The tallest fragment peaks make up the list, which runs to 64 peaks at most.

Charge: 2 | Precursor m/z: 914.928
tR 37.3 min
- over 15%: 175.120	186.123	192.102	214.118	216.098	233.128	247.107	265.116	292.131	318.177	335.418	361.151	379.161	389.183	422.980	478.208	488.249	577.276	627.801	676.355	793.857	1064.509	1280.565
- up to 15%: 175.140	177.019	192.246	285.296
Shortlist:
  YTNVASEPYQVVC[+57.0215]GNK (prob. 0.90)
Modified residues: carbamidomethylation on C13
Calculated monoisotopic mass: 1827.8461 Da
Intensity explained: 61%
Cleavages seen: 5 of 15
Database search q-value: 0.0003
Source protein: Allergen Asp f 4 (MMYC01_202406, A0A175W8P1)
Neutral mass: 1827.841 Da
Order not fixed by the main ion series: Y1-T2, V4-V11, G14-K16
Fragment annotation:
  318.177 y3
  478.208 y4
  577.276 y5
  265.116 b2
  379.161 b3
  247.107 b2-H2O
  361.151 b3-H2O
  186.123 int(NV-CO)
  214.118 int(NV)
  216.098 int(TN)
  292.131 int(YQ)
  389.183 int(PYQ)
  488.249 int(PYQV)

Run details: The specimen is from Madurella mycetomatis. Conditions of this sample: strain: MM55; material: mycelia; treatment: iron limitation; time: 7 days; medium: iron-deplete yeast nitrogen base with glucose and glutamine, pH 6.5; extract: SDS lysate, FASP tryptic digest. Enzyme: trypsin. Peptides were fragmented with HCD and the spectra were recorded on Q Exactive.